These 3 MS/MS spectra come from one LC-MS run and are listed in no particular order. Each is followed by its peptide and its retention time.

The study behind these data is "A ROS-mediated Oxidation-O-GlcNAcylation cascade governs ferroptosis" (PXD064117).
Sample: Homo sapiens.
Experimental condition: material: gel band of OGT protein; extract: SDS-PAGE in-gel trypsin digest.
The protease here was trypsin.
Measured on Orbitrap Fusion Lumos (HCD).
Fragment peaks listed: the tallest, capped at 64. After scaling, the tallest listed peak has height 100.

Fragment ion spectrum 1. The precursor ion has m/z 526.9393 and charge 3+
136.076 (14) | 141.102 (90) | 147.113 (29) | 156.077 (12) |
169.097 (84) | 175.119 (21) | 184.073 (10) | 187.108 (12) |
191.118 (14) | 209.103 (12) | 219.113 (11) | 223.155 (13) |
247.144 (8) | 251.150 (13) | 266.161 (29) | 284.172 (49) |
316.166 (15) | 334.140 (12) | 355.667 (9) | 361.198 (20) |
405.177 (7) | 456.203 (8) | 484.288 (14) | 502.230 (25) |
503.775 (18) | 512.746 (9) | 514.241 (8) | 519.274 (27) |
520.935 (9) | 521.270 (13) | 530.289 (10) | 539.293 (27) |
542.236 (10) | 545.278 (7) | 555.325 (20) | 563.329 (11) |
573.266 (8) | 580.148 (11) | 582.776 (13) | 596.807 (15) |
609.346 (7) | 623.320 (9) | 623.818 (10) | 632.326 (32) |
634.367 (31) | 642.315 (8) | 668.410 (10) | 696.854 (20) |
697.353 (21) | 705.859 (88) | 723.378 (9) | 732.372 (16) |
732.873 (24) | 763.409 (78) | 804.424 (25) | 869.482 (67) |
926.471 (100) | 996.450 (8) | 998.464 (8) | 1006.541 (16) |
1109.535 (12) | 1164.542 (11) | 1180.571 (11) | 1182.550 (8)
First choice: PAFADAHSNLASIHK, 99%
Peak assignments:
136.076 (14) (?) | 141.102 (90) (a2) | 147.113 (29) (y1) | 156.077 (12) (?) |
169.097 (84) (b2) | 175.119 (21) (?) | 184.073 (10) (?) | 187.108 (12) (?) |
191.118 (14) (int(AF-CO)) | 209.103 (12) (int(AH)) | 219.113 (11) (int(AF)) | 223.155 (13) (int(IH-CO)) |
247.144 (8) (?) | 251.150 (13) (int(IH)) | 266.161 (29) (y2-H2O) | 284.172 (49) (y2) |
316.166 (15) (b3) | 334.140 (12) (int(FAD)) | 355.667 (9) (b7++) | 361.198 (20) (?) |
405.177 (7) (int(AFAD)) | 456.203 (8) (b9++) | 484.288 (14) (y4) | 502.230 (25) (b5) |
503.775 (18) (y9++) | 512.746 (9) (b10++) | 514.241 (8) (?) | 519.274 (27) (?) |
520.935 (9) (prec-H2O+++) | 521.270 (13) (prec-H2O+++ M+1) | 530.289 (10) (y10-H2O++) | 539.293 (27) (y10++) |
542.236 (10) (?) | 545.278 (7) (?) | 555.325 (20) (y5) | 563.329 (11) (?) |
573.266 (8) (b6) | 580.148 (11) (?) | 582.776 (13) (b12-H2O++) | 596.807 (15) (y11++) |
609.346 (7) (?) | 623.320 (9) (y12-H2O++) | 623.818 (10) (y12-NH3++) | 632.326 (32) (y12++) |
634.367 (31) (?) | 642.315 (8) (?) | 668.410 (10) (y6) | 696.854 (20) (y13-H2O++) |
697.353 (21) (y13-NH3++) | 705.859 (88) (y13++) | 723.378 (9) (?) | 732.372 (16) (y14-H2O++) |
732.873 (24) (y14-H2O++ M+1) | 763.409 (78) (?) | 804.424 (25) (?) | 869.482 (67) (y8) |
926.471 (100) (?) | 996.450 (8) (?) | 998.464 (8) (?) | 1006.541 (16) (y9) |
1109.535 (12) (?) | 1164.542 (11) (b12-H2O) | 1180.571 (11) (?) | 1182.550 (8) (b12)
Eluted at 23.1 min

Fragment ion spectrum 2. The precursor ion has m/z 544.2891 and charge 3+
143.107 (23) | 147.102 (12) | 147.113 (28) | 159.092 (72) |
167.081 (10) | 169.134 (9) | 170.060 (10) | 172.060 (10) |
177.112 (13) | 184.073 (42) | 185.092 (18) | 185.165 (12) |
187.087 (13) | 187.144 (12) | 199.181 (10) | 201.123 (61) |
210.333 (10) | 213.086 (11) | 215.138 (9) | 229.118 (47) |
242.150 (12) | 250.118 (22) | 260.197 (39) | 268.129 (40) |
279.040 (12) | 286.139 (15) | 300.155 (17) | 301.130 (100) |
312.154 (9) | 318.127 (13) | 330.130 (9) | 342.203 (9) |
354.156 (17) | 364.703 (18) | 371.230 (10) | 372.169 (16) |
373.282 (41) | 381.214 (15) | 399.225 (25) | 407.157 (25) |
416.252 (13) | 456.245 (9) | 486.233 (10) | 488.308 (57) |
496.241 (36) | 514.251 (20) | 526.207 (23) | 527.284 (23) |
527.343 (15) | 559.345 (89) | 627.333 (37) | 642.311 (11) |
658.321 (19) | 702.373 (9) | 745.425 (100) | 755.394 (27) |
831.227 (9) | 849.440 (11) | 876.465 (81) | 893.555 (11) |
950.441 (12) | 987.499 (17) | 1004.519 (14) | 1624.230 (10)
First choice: IDPSTLQMWAN[Deamidated]ILK, 99%
Peak assignments:
143.107 (23) (?) | 147.102 (12) (?) | 147.113 (28) (y1) | 159.092 (72) (imm(W)) |
167.081 (10) (int(PS-H2O)) | 169.134 (9) (?) | 170.060 (10) (?) | 172.060 (10) (?) |
177.112 (13) (?) | 184.073 (42) (?) | 185.092 (18) (int(PS)) | 185.165 (12) (?) |
187.087 (13) (?) | 187.144 (12) (y3++) | 199.181 (10) (?) | 201.123 (61) (a2) |
210.333 (10) (?) | 213.086 (11) (int(DP)) | 215.138 (9) (int(TL)) | 229.118 (47) (b2) |
242.150 (12) (int(LQ)) | 250.118 (22) (?) | 260.197 (39) (y2) | 268.129 (40) (int(PST-H2O)) |
279.040 (12) (?) | 286.139 (15) (int(PST)) | 300.155 (17) (int(AN[Deamidated]I)) | 301.130 (100) (?) |
312.154 (9) (?) | 318.127 (13) (int(MW)) | 330.130 (9) (?) | 342.203 (9) (int(N[Deamidated]IL)) |
354.156 (17) (?) | 364.703 (18) (y6-NH3++) | 371.230 (10) (?) | 372.169 (16) (?) |
373.282 (41) (y3) | 381.214 (15) (?) | 399.225 (25) (int(PSTL)) | 407.157 (25) (?) |
416.252 (13) (?) | 456.245 (9) (?) | 486.233 (10) (int(WAN[Deamidated]I)) | 488.308 (57) (y4) |
496.241 (36) (b5-H2O) | 514.251 (20) (b5) | 526.207 (23) (?) | 527.284 (23) (int(PSTLQ)) |
527.343 (15) (?) | 559.345 (89) (y5) | 627.333 (37) (b6) | 642.311 (11) (?) |
658.321 (19) (int(PSTLQM)) | 702.373 (9) (?) | 745.425 (100) (y6) | 755.394 (27) (b7) |
831.227 (9) (?) | 849.440 (11) (?) | 876.465 (81) (y7) | 893.555 (11) (?) |
950.441 (12) (?) | 987.499 (17) (y8-NH3) | 1004.519 (14) (y8) | 1624.230 (10) (?)
Eluted at 45.4 min

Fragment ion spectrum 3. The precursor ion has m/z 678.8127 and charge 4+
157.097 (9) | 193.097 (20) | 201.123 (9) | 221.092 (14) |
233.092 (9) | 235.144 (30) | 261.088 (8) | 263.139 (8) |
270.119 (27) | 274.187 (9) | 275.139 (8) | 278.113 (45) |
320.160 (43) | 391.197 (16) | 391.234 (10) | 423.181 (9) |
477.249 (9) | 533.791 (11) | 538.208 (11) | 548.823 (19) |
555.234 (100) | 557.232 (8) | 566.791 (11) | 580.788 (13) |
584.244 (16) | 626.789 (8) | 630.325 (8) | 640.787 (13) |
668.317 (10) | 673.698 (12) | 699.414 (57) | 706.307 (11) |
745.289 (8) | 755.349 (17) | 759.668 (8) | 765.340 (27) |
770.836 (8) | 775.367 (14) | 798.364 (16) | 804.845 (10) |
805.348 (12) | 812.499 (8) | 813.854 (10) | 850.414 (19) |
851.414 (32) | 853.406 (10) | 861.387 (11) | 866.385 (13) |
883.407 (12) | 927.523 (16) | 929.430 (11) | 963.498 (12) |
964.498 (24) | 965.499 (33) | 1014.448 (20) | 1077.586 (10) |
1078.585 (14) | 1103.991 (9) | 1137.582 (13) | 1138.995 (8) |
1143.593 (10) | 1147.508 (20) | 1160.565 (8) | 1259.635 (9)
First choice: VGYVSSDFGNHPTSHLMQSIPGMHN, 99%
Peak assignments:
157.097 (9) (b2) | 193.097 (20) (?) | 201.123 (9) (?) | 221.092 (14) (?) |
233.092 (9) (?) | 235.144 (30) (?) | 261.088 (8) (?) | 263.139 (8) (?) |
270.119 (27) (y2) | 274.187 (9) (?) | 275.139 (8) (?) | 278.113 (45) (?) |
320.160 (43) (b3) | 391.197 (16) (?) | 391.234 (10) (?) | 423.181 (9) (int(PGMH)) |
477.249 (9) (?) | 533.791 (11) (?) | 538.208 (11) (y5-NH3) | 548.823 (19) (?) |
555.234 (100) (y5) | 557.232 (8) (?) | 566.791 (11) (?) | 580.788 (13) (?) |
584.244 (16) (?) | 626.789 (8) (?) | 630.325 (8) (?) | 640.787 (13) (?) |
668.317 (10) (y6) | 673.698 (12) (?) | 699.414 (57) (?) | 706.307 (11) (?) |
745.289 (8) (?) | 755.349 (17) (y7) | 759.668 (8) (?) | 765.340 (27) (y21+++) |
770.836 (8) (?) | 775.367 (14) (y14++) | 798.364 (16) (y22+++) | 804.845 (10) (?) |
805.348 (12) (?) | 812.499 (8) (?) | 813.854 (10) (?) | 850.414 (19) (?) |
851.414 (32) (?) | 853.406 (10) (?) | 861.387 (11) (?) | 866.385 (13) (y8-NH3) |
883.407 (12) (y8) | 927.523 (16) (?) | 929.430 (11) (y17++) | 963.498 (12) (?) |
964.498 (24) (?) | 965.499 (33) (?) | 1014.448 (20) (y9) | 1077.586 (10) (?) |
1078.585 (14) (?) | 1103.991 (9) (y20++) | 1137.582 (13) (?) | 1138.995 (8) (y21-NH3++) |
1143.593 (10) (?) | 1147.508 (20) (y21++) | 1160.565 (8) (?) | 1259.635 (9) (?)
Eluted at 33.4 min